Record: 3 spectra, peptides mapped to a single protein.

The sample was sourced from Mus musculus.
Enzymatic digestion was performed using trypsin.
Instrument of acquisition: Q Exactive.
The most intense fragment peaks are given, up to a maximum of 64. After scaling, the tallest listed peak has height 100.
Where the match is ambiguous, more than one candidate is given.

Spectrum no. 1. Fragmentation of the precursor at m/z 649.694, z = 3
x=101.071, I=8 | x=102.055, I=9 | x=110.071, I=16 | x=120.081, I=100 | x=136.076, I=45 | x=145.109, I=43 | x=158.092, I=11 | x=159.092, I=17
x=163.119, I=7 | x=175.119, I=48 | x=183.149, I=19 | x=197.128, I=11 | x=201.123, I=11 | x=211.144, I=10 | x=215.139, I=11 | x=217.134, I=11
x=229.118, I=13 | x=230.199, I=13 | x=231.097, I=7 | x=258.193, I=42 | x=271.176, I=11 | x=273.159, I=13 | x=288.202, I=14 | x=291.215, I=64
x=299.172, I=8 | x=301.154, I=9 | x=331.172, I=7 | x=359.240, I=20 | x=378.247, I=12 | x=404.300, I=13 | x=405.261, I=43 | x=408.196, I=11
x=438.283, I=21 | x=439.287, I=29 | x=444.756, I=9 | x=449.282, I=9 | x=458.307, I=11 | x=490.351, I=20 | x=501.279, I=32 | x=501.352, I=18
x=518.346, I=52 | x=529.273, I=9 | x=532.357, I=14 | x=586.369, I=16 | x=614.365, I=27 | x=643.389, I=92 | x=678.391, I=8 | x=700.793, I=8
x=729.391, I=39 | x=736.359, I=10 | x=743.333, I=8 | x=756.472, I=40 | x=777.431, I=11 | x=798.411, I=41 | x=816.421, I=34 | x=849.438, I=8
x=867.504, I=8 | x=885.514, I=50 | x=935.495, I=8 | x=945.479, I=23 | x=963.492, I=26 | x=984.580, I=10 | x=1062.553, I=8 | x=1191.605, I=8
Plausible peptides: {"[iTRAQ4plex]-LENIDSFVELGQVALR": "secure"}
Assignments:
Q immonium: 101.07
E immonium: 102.06
F immonium: 120.08
whole tag: 145.11
y1-NH3: 158.09
y1: 175.12
internal-ID-CO: 201.12
internal-ID: 229.12
a1: 230.20
b1: 258.19
y2-NH3: 271.18
y2: 288.20
internal-LGQ: 299.17
y3: 359.24
y4: 458.31
b3: 501.28
y5: 586.37
b4: 614.37
y6: 643.39
b5: 729.39
y7: 756.47
b6-H2O: 798.41
b6: 816.42
y8-H2O: 867.50
y8: 885.51
a7: 935.50
b7-H2O: 945.48
b7: 963.49
y9: 984.58
b8: 1062.55
b9: 1191.61

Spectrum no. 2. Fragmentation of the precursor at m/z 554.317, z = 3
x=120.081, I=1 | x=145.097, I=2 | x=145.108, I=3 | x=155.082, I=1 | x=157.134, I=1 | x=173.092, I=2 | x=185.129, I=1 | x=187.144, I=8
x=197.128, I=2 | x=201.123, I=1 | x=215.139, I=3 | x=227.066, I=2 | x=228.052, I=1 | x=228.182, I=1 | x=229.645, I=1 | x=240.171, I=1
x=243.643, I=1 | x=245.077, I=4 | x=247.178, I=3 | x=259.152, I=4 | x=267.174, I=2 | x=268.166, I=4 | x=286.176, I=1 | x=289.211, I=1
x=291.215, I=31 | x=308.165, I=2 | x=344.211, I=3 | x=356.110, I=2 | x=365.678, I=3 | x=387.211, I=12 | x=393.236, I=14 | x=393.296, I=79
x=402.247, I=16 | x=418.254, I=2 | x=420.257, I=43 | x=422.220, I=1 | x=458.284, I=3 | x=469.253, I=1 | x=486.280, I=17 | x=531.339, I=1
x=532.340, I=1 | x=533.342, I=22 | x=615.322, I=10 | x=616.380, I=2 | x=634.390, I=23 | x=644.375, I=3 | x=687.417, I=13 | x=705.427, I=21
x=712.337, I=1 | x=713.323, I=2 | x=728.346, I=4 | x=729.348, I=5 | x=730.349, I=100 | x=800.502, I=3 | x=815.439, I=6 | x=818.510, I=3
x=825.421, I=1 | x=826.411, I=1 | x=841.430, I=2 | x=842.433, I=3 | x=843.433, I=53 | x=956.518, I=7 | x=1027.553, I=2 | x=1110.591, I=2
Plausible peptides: {"[iTRAQ4plex]-NQVEDLLATLEK[iTRAQ4plex]": "secure"}
Assignments:
internal-AT-CO: 145.10
whole tag: 145.11
internal-AT-H2O: 155.08
internal-LA-CO: 157.13
internal-AT: 173.09
internal-LA: 185.13
internal-TL-CO: 187.14
internal-TL-H2O: 197.13
internal-TL: 215.14
internal-ED-H2O: 227.07
internal-ED: 245.08
b1: 259.15
y3^2: 267.17
internal-LAT-H2O: 268.17
internal-LAT: 286.18
y1: 291.22
y5-H2O^2: 344.21
b2: 387.21
y2-H2O: 402.25
y2: 420.26
a3: 458.28
b3-NH3: 469.25
b3: 486.28
y3: 533.34
b4: 615.32
y4-H2O: 616.38
y4: 634.39
y5-H2O: 687.42
y5: 705.43
b5-H2O: 712.34
b5-NH3: 713.32
b5: 730.35
y6-H2O: 800.50
a6: 815.44
y6: 818.51
b6-H2O: 825.42
b6-NH3: 826.41
b6: 843.43
b7: 956.52
b8: 1027.55
b9-H2O: 1110.59

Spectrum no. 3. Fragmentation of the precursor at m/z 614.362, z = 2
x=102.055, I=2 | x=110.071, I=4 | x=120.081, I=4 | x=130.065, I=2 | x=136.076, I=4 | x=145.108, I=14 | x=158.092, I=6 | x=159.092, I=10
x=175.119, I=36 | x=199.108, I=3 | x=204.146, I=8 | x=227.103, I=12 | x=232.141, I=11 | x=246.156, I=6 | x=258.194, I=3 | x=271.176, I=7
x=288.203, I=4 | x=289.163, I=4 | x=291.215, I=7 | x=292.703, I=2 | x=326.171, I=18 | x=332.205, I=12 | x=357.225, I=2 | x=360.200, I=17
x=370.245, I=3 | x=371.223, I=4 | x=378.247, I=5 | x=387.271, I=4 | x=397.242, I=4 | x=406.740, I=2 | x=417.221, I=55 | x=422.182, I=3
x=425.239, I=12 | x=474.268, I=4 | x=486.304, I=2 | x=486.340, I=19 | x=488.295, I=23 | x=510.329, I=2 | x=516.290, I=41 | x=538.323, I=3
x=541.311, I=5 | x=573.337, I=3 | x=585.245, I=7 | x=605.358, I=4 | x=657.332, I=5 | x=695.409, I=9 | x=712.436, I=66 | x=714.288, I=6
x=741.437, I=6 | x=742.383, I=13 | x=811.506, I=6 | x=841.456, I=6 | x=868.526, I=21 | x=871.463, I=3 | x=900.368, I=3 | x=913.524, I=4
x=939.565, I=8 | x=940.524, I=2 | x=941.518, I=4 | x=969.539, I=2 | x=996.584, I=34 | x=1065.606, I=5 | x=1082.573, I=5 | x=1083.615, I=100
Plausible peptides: {"[iTRAQ4plex]-SGAGVPEVVLR": "secure"}
Assignments:
E immonium: 102.06
whole tag: 145.11
y1-NH3: 158.09
y1: 175.12
internal-PE-CO: 199.11
a1: 204.15
internal-PE: 227.10
b1: 232.14
y2-NH3: 271.18
y2: 288.20
b2: 289.16
internal-VPE: 326.17
a3: 332.21
b3: 360.20
y3-NH3: 370.25
y3: 387.27
b4: 417.22
internal-VPEV: 425.24
y4: 486.34
a5: 488.30
b5: 516.29
internal-PEVVL: 538.32
parent-H2O^2: 605.36
y6-NH3: 695.41
y6: 712.44
b7: 742.38
y7: 811.51
b8: 841.46
y8: 868.53
y9: 939.57
b9: 940.52
y10: 996.58

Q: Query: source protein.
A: Nicastrin (Ncstn, P57716).

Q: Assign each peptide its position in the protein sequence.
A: LENIDSFVELGQVALR (355-370), NQVEDLLATLEK (391-402), SGAGVPEVVLR (403-413).

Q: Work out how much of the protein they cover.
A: 39 of 708 amino acid residues (6%).